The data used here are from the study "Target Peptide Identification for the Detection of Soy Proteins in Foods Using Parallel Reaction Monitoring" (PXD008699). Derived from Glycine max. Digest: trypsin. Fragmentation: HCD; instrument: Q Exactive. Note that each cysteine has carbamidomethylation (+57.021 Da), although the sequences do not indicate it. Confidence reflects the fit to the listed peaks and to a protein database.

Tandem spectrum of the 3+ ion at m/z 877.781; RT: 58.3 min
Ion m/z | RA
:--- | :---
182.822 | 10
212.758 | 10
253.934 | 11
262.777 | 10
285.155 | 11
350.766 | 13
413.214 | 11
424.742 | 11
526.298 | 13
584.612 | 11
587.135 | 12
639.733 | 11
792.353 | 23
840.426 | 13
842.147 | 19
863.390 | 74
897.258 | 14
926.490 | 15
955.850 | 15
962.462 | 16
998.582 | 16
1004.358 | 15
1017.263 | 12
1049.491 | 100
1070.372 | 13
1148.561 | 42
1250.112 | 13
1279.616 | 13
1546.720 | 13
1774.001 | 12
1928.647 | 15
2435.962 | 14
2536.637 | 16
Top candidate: AAAAAGLTVAEVTGSNVVSVAEDELMR (high)
Molecular formula: C110H187N31O41S
Calculated mass: 2630.3221 Da
Backbone bonds with an ion: 9 of 26
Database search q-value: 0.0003
Measured neutral mass: 2630.321 Da
Order not fixed by the main ion series: A5-G6, T8-E11, V12-V17, E22-R27
Annotation: y6 at 792.353, y7 at 863.390, y8 at 962.462, y9 at 1049.491, y10 at 1148.561, b4 at 285.155, b6 at 413.214, b7 at 526.298, b11 at 926.490